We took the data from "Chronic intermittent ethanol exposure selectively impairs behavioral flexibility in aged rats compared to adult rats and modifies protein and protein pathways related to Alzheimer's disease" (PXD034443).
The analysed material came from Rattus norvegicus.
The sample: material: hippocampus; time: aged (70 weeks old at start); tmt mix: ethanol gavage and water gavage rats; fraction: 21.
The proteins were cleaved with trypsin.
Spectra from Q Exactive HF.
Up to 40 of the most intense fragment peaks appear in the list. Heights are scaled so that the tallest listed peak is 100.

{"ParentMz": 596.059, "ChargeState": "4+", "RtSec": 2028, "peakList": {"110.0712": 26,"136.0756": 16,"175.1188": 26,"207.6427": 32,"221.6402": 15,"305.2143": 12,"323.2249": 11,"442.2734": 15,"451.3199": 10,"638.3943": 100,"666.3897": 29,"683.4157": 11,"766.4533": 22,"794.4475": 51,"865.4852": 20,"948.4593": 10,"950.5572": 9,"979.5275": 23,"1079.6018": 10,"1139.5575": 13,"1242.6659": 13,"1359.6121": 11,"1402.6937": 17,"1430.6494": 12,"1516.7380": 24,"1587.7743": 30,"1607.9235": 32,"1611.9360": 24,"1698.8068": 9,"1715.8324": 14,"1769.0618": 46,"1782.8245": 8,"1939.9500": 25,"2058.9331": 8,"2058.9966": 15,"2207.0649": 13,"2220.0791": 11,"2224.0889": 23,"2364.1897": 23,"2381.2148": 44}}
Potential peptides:
1) [+304.2071]-HE[-18.0106]LQANC[+57.0215]YEEVK[+304.2071]DR (confidence 0.90)
Elemental formula: C90[13C]14H163N25[15N]4O32S | Monoisotopic mass: 2380.2091 Da | Explained intensity: 65% | Species: Rattus norvegicus | Residues the ladder does not order: E2-L3, E10-D13
Assigned peaks:
a(3)+: 638.3943
b(4)+: 794.4475
p+: 2381.2148
y(10)+: 1587.7743
b(3)+: 666.3897
y(1)+: 175.1188
H immonium: 110.0712
y(13)+: 1939.9500
y(9)+: 1516.7380
b(6)+: 979.5275
a(4)+: 766.4533
b(5)+: 865.4852
y(8)+: 1402.6937
Y immonium: 136.0756
b(1)+: 442.2734
b(1)++: 221.6402
y(11)+: 1715.8324
y(7)+: 1242.6659
b(7)+: 1139.5575
tag ion: 305.2143
y(6)+: 1079.6018
y(11)-NH3+: 1698.8068
y(5)+: 950.5572